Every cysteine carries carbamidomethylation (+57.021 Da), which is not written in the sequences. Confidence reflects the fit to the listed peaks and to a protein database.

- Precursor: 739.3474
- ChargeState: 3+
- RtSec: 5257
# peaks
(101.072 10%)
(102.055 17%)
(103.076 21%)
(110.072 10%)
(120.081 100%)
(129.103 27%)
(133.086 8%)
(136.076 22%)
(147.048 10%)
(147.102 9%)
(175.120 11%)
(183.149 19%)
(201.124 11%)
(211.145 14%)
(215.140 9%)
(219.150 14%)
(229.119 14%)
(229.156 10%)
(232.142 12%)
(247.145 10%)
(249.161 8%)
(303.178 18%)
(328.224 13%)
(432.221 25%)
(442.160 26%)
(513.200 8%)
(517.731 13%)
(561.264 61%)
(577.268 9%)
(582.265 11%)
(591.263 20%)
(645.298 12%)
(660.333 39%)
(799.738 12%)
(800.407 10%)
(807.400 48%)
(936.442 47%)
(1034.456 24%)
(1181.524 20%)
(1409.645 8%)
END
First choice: DGTQSRPYEFVEFVEEAGR [0.99]
Formula: C97H142N26O34
Calculated monoisotopic mass: 2215.0182 Da
Mass error: +1.0 ppm
Precursor neutral mass: 2215.020 Da
Stretches of unproven order: D1-R6, P7-E9
Peak labels: 175.120: y1, 232.142: y2, 303.178: y3, 432.221: y4, 561.264: y5, 660.333: y6, 807.400: y7, 936.442: y8, 645.298: b6, 1034.456: b9, 517.731: b9(2+), 1181.524: b10, 591.263: b10(2+), 1409.645: b12, 582.265: b10-H2O(2+), 201.124: int(VE-CO), 219.150: int(FV-CO), 229.119: int(VE), 247.145: int(FV), 101.072: imm(Q), 102.055: imm(E), 120.081: imm(F), 136.076: imm(Y)

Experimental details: Sample origin: Marchantia polymorpha. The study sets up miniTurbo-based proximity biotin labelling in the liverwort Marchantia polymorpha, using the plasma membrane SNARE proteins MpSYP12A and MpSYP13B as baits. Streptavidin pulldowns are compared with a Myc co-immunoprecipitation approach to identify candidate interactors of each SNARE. The protein sample was treated with trypsin for digestion. Measured on Q Exactive (HCD).